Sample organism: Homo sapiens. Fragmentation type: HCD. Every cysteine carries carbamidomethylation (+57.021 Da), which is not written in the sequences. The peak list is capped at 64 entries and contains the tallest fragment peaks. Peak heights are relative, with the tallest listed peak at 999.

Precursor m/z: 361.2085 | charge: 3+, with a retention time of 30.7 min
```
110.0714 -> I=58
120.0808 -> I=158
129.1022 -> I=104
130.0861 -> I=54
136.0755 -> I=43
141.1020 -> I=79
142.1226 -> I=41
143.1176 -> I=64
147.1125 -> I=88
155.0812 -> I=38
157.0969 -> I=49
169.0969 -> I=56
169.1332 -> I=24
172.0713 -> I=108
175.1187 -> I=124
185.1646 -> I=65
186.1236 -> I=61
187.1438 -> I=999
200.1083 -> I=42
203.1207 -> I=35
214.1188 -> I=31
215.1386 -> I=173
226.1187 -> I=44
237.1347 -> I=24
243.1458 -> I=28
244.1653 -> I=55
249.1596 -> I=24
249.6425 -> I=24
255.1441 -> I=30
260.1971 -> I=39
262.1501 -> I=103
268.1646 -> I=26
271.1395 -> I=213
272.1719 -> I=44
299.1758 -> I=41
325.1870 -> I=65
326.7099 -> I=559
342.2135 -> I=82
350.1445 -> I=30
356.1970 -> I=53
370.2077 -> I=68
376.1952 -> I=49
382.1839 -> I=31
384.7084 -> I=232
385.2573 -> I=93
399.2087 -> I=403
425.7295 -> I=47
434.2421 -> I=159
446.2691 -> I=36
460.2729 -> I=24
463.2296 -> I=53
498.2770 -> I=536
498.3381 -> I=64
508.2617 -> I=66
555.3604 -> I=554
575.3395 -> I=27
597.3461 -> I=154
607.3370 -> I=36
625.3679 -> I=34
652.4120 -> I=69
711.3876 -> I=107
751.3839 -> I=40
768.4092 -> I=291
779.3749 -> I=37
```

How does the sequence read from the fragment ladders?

With m/z 361.2085 and charge 3+, the precursor has a neutral mass of 1080.604 Da.

y ladder, starting at 19.018 for water plus a proton, read from the C-terminus:
y1 175.1187: +156.1009 = R
y2 262.1501: +87.0314 = S
y3 399.2087: +137.0586 = H
y4 498.2770: +99.0683 = V
y5 597.3461: +99.0691 = V
y6 711.3876: +114.0415 = N
y7 768.4092: +57.0216 = G
Last y ion to MH+: 313.20 = a gap (residues unknown)

Reading, N- to C-terminus: {313.20}GNVVHSR (unresolved stretches are given as masses).

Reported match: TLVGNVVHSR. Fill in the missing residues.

313.20 = TLV (calculated 313.200)
Whole peptide: calculated 1080.604 Da, measured 1080.604.

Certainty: almost certain, 99%
Labelled peaks: 110.07: Imm-H, 129.10: internal VG-28, 157.10: internal VG, 172.07: internal GN, 175.12: y1, 186.12: internal NV-28, 187.14: a2, 200.11: y3(2+), 214.12: internal NV, 215.14: b2, 237.13: internal VH, 249.64: y4(2+), 262.15: y2, 271.14: internal VGN, 299.18: y5(2+), 356.20: y6(2+), 370.21: internal VGNV, 376.20: y7-17(2+), 382.18: y3-17, 384.71: y7(2+), 399.21: y3, 425.73: y8-17(2+), 434.24: y8(2+), 498.28: y4, 597.35: y5, 711.39: y6, 751.38: y7-17, 768.41: y7